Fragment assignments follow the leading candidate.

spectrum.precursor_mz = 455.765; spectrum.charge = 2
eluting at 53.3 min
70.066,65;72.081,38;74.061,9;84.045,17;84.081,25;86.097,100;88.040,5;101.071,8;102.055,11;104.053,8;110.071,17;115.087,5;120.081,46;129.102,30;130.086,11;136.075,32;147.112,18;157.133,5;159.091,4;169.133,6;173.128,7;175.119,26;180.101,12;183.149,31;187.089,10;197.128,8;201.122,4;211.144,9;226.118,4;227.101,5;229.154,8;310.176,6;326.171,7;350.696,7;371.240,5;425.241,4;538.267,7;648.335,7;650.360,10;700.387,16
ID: unknown
Observed mass: 909.515 Da

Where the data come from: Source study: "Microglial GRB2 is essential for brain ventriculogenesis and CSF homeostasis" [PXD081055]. The sample under study is from Mus musculus. Sample conditions: material: whole brain; genotype: wild type (Grb2 fl/fl control). Digestion was done with trypsin. Mass spectrometer: Q Exactive Plus. Fragmentation method: HCD.